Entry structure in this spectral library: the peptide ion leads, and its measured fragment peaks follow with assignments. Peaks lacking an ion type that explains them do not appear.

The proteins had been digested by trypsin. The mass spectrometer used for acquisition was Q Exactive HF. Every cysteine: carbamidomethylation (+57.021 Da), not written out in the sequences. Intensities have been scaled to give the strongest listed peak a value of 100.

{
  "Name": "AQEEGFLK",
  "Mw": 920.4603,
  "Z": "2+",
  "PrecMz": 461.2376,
  "peak_list": [[84.045,12,"imm(E-H2O)"],[84.081,19,"imm(K-NH3)"],[86.097,49,"imm(L/I)"],[101.071,8,"imm(Q)"],[102.055,11,"imm(E)"],[120.081,36,"imm(F)"],[129.102,38,"y1-H2O"],[130.087,31,"y1-NH3"],[147.113,65,"y1"],[172.108,11,"a2"],[177.103,6,"internal GF-CO"],[183.076,95,"b2-NH3"],[187.072,7,"internal EG"],[200.103,93,"b2"],[205.096,6,"internal GF"],[242.186,7,"y2-H2O"],[260.197,51,"y2"],[298.104,9,"internal EEG-H2O"],[316.115,10,"internal EEG"],[334.140,8,"internal EGF"],[407.265,9,"y3"],[416.713,30,"y7-H2O^2"],[463.181,9,"internal EEGF"],[464.286,35,"y4"],[575.317,12,"y5-H2O"],[593.331,30,"y5"],[704.362,25,"y6-H2O"],[722.372,100,"y6"],[833.406,44,"y7-NH3"]]
}
Confidence in the match: very high, 99%

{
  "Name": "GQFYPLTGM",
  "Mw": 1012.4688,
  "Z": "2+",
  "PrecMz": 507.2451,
  "peak_list": [[74.061,13,"imm(T)"],[84.045,6,"imm(Q-NH3)"],[86.097,46,"imm(L/I)"],[101.072,5,"imm(Q)"],[104.053,17,"imm(M)"],[120.081,22,"imm(F)"],[131.082,3,"internal TG-CO"],[136.076,13,"imm(Y)"],[141.066,6,"internal TG-H2O"],[150.059,54,"y1"],[158.093,4,"a2"],[159.077,25,"internal TG"],[169.061,23,"b2-NH3"],[183.150,27,"internal PL-CO"],[186.088,100,"b2"],[187.144,3,"internal LT-CO"],[189.070,2,"y2-H2O"],[197.129,1,"internal LT-H2O"],[207.080,35,"y2"],[211.145,25,"internal PL"],[215.140,7,"internal LT"],[233.129,2,"internal YP-CO"],[254.150,3,"internal LTG-H2O"],[261.124,3,"internal YP"],[272.162,1,"internal LTG"],[276.135,2,"internal QF"],[283.144,11,"internal FY-CO"],[294.181,7,"internal PLT-H2O"],[305.161,2,"a3"],[308.128,19,"y3"],[311.141,3,"internal FY"],[312.192,15,"internal PLT"],[316.131,2,"b3-NH3"],[333.156,30,"b3"],[369.214,5,"internal PLTG"],[403.200,3,"y4-H2O"],[408.190,1,"internal FYP"],[421.213,1,"y4"],[468.225,2,"a4"],[479.192,1,"b4-NH3"],[496.221,2,"b4"],[500.255,9,"y5-H2O"],[518.265,17,"y5"],[565.279,1,"a5"],[576.245,1,"b5-NH3"],[593.273,2,"b5"],[681.333,1,"y6"]]
}
Confidence in the match: very high, 99%

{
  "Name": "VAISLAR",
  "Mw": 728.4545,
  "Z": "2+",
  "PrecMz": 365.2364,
  "peak_list": [[72.082,100,"imm(V)"],[86.097,69,"imm(L/I)"],[112.088,1,"imm(R-NH3)"],[143.118,32,"a2"],[157.134,6,"internal AI-CO"],[158.093,3,"y1-NH3"],[171.113,20,"b2"],[173.130,2,"internal IS-CO"],[175.119,14,"y1"],[185.128,2,"internal AI"],[201.124,5,"internal IS"],[229.130,5,"y2-NH3"],[246.157,2,"y2"],[272.160,2,"internal AIS"],[359.240,4,"y3"],[429.249,1,"y4-NH3"],[446.273,17,"y4"],[559.357,9,"y5"],[630.394,4,"y6"]]
}
Confidence in the match: very high, 99%

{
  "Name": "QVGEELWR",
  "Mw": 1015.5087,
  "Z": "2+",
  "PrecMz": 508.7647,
  "peak_list": [[72.082,51,"imm(V)"],[84.045,28,"imm(E-H2O)"],[86.097,73,"imm(L/I)"],[101.072,24,"a1"],[102.055,31,"imm(E)"],[112.087,6,"imm(R-NH3)"],[158.093,11,"y1-NH3"],[159.077,15,"internal GE-CO"],[159.092,18,"imm(W)"],[175.119,65,"y1"],[187.072,48,"internal GE"],[200.140,56,"a2"],[210.124,18,"b2-H2O"],[211.108,17,"b2-NH3"],[228.135,7,"b2"],[259.094,4,"internal EE"],[298.104,6,"internal GEE-H2O"],[316.114,13,"internal GEE"],[344.172,13,"y2-NH3"],[361.198,24,"y2"],[396.186,3,"b4-H2O"],[397.174,3,"b4-NH3"],[457.254,3,"y3-NH3"],[474.283,22,"y3"],[499.757,37,"prec-H2O^2"],[525.228,4,"b5-H2O"],[585.318,7,"y4-H2O"],[603.326,40,"y4"],[638.317,5,"b6-H2O"],[714.356,4,"y5-H2O"],[732.368,7,"y5"],[771.379,5,"y6-H2O"],[789.390,100,"y6"],[888.459,9,"y7"]]
}
Confidence in the match: very high, 99%

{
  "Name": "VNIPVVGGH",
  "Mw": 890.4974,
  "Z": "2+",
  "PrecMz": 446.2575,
  "peak_list": [[70.066,25,"imm(P)"],[72.082,70,"imm(V)"],[86.097,43,"imm(L/I)"],[87.056,3,"imm(N)"],[110.072,12,"imm(H)"],[156.077,22,"y1"],[169.133,8,"internal PV-CO"],[183.149,3,"internal IP-CO"],[186.124,8,"a2"],[197.092,15,"b2-NH3"],[197.129,11,"internal PV"],[200.139,4,"internal NI-CO"],[211.144,2,"internal IP"],[213.099,11,"y2"],[214.119,100,"b2"],[228.134,2,"internal NI"],[252.111,1,"y3-H2O"],[270.120,25,"y3"],[283.157,13,"y6^2"],[296.198,3,"internal PVV"],[327.201,3,"b3"],[351.175,1,"y4-H2O"],[369.189,27,"y4"],[410.241,3,"internal PVVGG"],[468.259,6,"y5"],[565.311,36,"y6"],[678.394,4,"y7"]]
}
Confidence in the match: very high, 99%